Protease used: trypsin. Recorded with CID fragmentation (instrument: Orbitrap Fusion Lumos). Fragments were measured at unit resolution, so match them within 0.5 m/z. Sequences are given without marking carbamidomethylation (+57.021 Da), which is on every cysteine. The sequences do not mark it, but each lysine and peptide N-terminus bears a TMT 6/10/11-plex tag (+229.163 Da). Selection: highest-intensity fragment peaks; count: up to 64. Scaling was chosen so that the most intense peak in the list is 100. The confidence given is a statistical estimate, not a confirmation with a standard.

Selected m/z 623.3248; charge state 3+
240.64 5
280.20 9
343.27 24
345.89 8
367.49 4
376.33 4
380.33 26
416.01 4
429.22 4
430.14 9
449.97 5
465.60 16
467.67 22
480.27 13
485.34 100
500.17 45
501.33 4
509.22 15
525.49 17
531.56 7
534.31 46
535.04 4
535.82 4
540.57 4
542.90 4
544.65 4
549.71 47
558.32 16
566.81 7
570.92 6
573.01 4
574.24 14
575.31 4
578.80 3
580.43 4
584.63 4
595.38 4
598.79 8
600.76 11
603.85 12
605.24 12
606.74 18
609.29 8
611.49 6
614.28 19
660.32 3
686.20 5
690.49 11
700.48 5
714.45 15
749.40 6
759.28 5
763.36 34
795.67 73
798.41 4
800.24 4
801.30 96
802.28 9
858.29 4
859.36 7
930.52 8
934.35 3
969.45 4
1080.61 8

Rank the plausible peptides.
  ASLGAGDPLS(+79.97)PLHPAR - 0.99

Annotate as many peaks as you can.
485.34,y9-98(2+) or y8(2+)
801.30,b7
534.31,y9(2+)
763.36,b13(2+)
380.33,y7-98(2+)
343.27,y3
606.74,y12-98(2+)
525.49,y9-18(2+)
558.32,b4
714.45,b13-98(2+)
480.27,y4
690.49,y6
802.28,b7 isotope
345.89,y6(2+)
1080.61,b10-98
449.97,b8(2+)
759.28,y7-98
798.41,b15-98(2+)
429.22,y7(2+)
542.90,y10-98(2+)

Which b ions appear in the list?
b4, b7, b8 and b13.

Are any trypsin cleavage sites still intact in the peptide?
No site was missed.

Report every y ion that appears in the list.
y3, y4, y6, y7 and y9.